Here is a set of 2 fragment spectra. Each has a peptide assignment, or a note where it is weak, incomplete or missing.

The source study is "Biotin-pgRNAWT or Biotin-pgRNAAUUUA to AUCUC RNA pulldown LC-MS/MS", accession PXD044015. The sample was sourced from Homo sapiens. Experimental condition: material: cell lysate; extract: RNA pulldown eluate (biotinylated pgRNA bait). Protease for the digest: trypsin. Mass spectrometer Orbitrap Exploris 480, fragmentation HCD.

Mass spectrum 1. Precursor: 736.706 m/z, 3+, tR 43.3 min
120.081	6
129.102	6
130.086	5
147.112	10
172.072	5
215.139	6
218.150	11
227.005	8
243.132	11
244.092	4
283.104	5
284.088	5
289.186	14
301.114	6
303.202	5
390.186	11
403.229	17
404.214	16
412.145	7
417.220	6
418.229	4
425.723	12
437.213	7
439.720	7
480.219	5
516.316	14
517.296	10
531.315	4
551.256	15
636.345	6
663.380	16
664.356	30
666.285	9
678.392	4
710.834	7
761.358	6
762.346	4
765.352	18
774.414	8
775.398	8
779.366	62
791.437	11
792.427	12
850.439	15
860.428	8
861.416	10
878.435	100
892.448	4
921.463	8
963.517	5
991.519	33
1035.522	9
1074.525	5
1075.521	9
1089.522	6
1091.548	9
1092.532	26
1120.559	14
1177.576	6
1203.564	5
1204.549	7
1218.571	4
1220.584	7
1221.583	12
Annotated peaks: no assignments
Likeliest peptide: no confident match
Observed mass: 2207.096 Da

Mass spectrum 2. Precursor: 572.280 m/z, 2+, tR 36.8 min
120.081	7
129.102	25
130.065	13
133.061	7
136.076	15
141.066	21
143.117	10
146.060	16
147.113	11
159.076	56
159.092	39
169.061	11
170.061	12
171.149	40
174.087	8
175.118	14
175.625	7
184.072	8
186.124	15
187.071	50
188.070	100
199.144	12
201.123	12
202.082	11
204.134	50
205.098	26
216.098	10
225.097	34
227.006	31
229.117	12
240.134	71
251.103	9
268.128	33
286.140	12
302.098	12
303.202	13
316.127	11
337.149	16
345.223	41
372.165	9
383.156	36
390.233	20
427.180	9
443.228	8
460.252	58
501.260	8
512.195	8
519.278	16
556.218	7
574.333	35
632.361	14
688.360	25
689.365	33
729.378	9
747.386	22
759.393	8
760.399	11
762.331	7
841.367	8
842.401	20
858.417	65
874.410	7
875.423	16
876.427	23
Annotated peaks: 147.113 y1 +K, 204.134 y2 +G, 303.202 y3 +V, 390.233 y4 +S, 519.278 y5 +E, 632.361 y6 +L, 747.386 y7 +D, 858.417 y8 +E[-18.0106], 187.071 b2 +DA, 286.140 b3 +V, 512.195 b5 +E[-18.0106]D, 129.102 y1-H2O, 186.124 y2-H2O, 501.260 y5-H2O, 729.378 y7-H2O, 169.061 b2-H2O, 268.128 b3-H2O, 159.076 a2
Likeliest peptide: DAVE[-18.0106]DLESVGK
ID confidence: tentative
Lower-ranked matches: DAVED[-18.0106]LESVGK, doubtful; D[-18.0106]AVEDLESVGK, doubtful
The doubt is over which residue is modified.
Source protein: Dermcidin (DCD, P81605)
Organism: Homo sapiens
Observed mass: 1142.545 Da